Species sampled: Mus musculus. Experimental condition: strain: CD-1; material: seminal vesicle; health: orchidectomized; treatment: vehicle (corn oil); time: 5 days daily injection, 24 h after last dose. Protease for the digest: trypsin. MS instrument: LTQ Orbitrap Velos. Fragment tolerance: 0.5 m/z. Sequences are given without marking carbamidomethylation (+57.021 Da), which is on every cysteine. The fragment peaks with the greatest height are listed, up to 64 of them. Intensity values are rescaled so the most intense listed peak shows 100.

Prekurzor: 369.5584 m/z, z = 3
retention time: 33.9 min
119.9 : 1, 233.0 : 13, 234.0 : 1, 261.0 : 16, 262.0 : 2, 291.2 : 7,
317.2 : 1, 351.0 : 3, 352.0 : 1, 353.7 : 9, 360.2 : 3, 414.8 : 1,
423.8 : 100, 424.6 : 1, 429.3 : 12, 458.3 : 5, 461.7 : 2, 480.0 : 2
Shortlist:
1) IFPDKFVLK (0.85)
2) another sequence or form (0.15)
Modifications: none | Elemental formula: C56H87N11O12 | Precursor error: -0.2 ppm | Intensity explained: 72% | Bonds covered: 1 of 8 | Measured neutral mass: 1105.653 Da | Order taken from the database: I1-F2, P3-K9
Assigned peaks: y7++ at 423.8, b2 at 261.0, a2 at 233.0